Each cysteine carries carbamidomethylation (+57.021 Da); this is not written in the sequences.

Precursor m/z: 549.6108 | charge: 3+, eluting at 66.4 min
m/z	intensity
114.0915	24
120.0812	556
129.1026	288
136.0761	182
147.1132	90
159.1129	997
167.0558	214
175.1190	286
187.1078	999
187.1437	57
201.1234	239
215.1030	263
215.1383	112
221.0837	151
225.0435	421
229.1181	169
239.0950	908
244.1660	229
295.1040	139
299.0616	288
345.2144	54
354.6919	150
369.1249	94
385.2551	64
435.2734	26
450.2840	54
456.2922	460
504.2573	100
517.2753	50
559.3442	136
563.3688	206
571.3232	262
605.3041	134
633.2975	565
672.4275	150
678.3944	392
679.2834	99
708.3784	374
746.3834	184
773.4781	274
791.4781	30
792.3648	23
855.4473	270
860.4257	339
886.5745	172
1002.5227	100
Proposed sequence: SVVEETFFHDAPLR
Chance of being right: 0.99
Modified residues: none | Molecular formula: C75H111N19O23 | Precursor error: +0.3 ppm | Matched intensity: 40% | Backbone bonds with an ion: 8 of 13 | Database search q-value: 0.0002 | Observed mass: 1645.811 Da | Order not shown by the fragments: S1-V2, V3-T6, P12-L13
Identified fragments:
114.0915	24	unknown
120.0812	556	Imm-F
129.1026	288	unknown
136.0761	182	unknown
147.1132	90	unknown
159.1129	997	a2
167.0558	214	unknown
175.1190	286	y1
187.1078	999	b2
187.1437	57	unknown
201.1234	239	unknown
215.1030	263	unknown
215.1383	112	unknown
221.0837	151	unknown
225.0435	421	unknown
229.1181	169	unknown
239.0950	908	unknown
244.1660	229	unknown
295.1040	139	unknown
299.0616	288	unknown
345.2144	54	unknown
354.6919	150	y6^2
369.1249	94	unknown
385.2551	64	y3
435.2734	26	unknown
450.2840	54	unknown
456.2922	460	y4
504.2573	100	unknown
517.2753	50	unknown
559.3442	136	unknown
563.3688	206	unknown
571.3232	262	y5
605.3041	134	unknown
633.2975	565	unknown
672.4275	150	unknown
678.3944	392	unknown
679.2834	99	unknown
708.3784	374	y6
746.3834	184	unknown
773.4781	274	unknown
791.4781	30	unknown
792.3648	23	unknown
855.4473	270	y7
860.4257	339	unknown
886.5745	172	unknown
1002.5227	100	y8

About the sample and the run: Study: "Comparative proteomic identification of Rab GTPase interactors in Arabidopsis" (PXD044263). Sample source (organism): Arabidopsis thaliana. Conditions of this sample: strain: Col-0; material: roots; treatment: naphthyl acetic acid; dose: 5 µM; time: 3 days after treatment (17 days growth); medium: 0.3x Murashige and Skoog, 1% sucrose, liquid; extract: anti-GFP co-immunoprecipitation of crosslinked microsomes. Enzyme: trypsin. These spectra were measured on Q Exactive.